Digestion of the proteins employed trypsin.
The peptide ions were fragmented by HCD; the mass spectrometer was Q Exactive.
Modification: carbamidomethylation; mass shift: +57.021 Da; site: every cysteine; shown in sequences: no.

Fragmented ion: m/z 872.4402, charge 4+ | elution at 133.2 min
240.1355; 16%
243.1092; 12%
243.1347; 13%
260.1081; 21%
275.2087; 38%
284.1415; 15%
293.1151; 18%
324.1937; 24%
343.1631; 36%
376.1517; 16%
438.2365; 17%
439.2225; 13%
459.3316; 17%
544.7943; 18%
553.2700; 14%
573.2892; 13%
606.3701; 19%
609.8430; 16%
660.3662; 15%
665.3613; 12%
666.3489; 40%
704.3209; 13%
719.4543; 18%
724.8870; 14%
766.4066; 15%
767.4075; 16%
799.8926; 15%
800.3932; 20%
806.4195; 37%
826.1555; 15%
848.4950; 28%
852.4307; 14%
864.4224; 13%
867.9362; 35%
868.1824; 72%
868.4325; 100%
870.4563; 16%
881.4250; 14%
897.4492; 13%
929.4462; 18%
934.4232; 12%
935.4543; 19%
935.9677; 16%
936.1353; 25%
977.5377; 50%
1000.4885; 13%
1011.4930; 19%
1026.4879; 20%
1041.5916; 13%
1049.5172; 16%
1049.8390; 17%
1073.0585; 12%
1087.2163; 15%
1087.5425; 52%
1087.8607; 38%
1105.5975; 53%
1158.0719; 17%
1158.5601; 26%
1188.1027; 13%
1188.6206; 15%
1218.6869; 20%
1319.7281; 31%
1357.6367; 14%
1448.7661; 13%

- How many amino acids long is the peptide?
  Length: 29 residues.

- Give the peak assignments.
  275.2087 (y2 +KK), 459.3316 (y4 +AL), 606.3701 (y5 +M[Oxidation]), 719.4543 (y6 +L), 848.4950 (y7 +E), 977.5377 (y8 +E), 1105.5975 (y9 +Q), 1218.6869 (y10 +L), 609.8430 (y10 2+), 1319.7281 (y11 +T), 660.3662 (y11 2+), 1448.7661 (y12 +E), 724.8870 (y12 2+), 806.4195 (y13 2+ +Y), 870.4563 (y14 2+ +Q), 935.9677 (y15 2+ +M), 1000.4885 (y16 2+ +E), 1158.0719 (y19 2+ +SDL), 935.4543 (y23 3+), 1049.5172 (y26 3+ +DNL), 1087.2163 (y27 3+ +L), 1041.5916 (y9-CH4SO), 544.7943 (y9-NH3 2+), 324.1937 (b3-NH3), 438.2365 (b4-H2O), 439.2225 (b4-NH3), 553.2700 (b5-NH3), 665.3613 (b6-H2O), 666.3489 (b6-NH3), 766.4066 (b7-H2O), 767.4075 (b7-NH3), 897.4492 (b8-H2O), 1026.4879 (b9-H2O), 1357.6367 (b12-NH3), 799.8926 (b14-H2O 2+), 800.3932 (b14-NH3 2+), 929.4462 (b16-H2O 2+), 867.9362 (parent-H2O 4+), 868.1824 (parent-NH3 4+), 243.1347 (int(LE)), 260.1081 (int(MQ)), 293.1151 (int(YE)), 343.1631 (int(LDN)), 868.4325 (parent-NH3 4+ isotope), 1087.5425 (y27 3+ isotope)

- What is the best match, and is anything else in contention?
  QVLDNLTMEKSDLEMQYETLQEELM[Oxidation]ALKK
ID confidence: 0.99
Other contenders: -

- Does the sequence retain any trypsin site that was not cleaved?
  After K10 and K28; 2 in total.

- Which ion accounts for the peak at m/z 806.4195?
  At m/z 806.4195 the ion is y13 2+, which denotes the last 13 residues (YETLQEELMALKK), charge 2+.